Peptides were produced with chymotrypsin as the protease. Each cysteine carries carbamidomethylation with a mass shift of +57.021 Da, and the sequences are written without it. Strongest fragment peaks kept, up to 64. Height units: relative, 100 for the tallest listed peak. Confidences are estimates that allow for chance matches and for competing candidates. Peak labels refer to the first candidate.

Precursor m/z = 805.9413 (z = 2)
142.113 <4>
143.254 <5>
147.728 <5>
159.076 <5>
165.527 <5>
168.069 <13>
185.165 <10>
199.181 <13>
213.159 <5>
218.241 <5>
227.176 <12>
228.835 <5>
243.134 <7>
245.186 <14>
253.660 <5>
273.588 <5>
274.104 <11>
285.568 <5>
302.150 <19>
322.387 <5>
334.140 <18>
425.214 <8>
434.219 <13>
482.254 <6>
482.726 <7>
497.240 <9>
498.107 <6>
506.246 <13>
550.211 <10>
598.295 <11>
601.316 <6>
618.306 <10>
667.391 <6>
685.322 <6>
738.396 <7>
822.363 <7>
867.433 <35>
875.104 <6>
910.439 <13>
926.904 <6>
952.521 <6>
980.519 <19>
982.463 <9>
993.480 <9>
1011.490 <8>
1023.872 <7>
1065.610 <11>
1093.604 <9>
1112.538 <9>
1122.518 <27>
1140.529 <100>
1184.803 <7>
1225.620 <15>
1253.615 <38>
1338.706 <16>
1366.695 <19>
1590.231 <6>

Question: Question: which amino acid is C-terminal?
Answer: Leucine or isoleucine, written L/I.

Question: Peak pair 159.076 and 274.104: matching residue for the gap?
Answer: Gap 115.028: aspartate (D), residue mass 115.027.

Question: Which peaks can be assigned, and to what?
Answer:
* 159.076 = b2
* 227.176 = y2-18
* 243.134 = int. EI
* 245.186 = y2
* 274.104 = b3
* 497.240 = b10-18^2+
* 506.246 = b10^2+
* 598.295 = b6
* 618.306 = b12-18^2+
* 685.322 = b7
* 910.439 = b9
* 993.480 = b10-18
* 1011.490 = b10
* 1112.538 = a11
* 1122.518 = b11-18
* 1140.529 = b11
* 1225.620 = a12
* 1253.615 = b12
* 1338.706 = a13
* 1366.695 = b13

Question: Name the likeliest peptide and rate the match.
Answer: SADPARSPQTEIILL
Certainty: secure
Other possibilities: none in contention

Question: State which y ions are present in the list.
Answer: y2.

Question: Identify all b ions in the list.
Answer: b2, b3, b6, b7, b9, b10, b11, b12 and b13.

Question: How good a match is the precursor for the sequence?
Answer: From the calculated m/z, 805.9410, an error of +0.3 ppm follows.

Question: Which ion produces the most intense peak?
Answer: m/z 1140.529 corresponds to b11, i.e. the first 11 residues (SADPARSPQTE), charge 1+.